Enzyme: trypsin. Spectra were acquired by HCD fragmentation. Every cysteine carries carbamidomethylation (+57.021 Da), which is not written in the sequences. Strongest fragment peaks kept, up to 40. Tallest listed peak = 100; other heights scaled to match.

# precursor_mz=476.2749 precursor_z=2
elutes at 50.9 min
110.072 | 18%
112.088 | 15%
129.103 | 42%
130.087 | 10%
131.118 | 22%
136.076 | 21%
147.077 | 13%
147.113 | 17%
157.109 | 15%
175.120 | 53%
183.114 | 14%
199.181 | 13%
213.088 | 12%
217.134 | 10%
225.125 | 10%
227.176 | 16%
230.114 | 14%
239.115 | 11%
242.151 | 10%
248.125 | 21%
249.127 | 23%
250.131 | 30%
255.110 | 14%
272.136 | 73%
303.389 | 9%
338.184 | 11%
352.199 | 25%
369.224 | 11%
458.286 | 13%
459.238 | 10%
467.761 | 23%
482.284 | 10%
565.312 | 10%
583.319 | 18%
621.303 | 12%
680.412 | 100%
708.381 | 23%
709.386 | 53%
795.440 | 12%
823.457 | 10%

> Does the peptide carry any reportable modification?
None to report.

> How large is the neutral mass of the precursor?
Mass (neutral) 950.535 Da, computed as (m/z − 1.00728) × 2.

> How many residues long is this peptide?
8 residues in total.

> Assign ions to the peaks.
112.088: imm. R-NH3
157.109: y1-H2O
175.120: y1
255.110: b2-NH3
272.136: b2
352.199: y3-NH3
369.224: y3
467.761: precursor-NH3++
565.312: b5-H2O
583.319: b5
680.412: y6
795.440: y7

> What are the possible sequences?
RDPITPPR
Confidence in the match: 0.98

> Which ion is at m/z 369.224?
That's y3 at m/z 369.224, in other words the last 3 residues (PPR), charge 1+.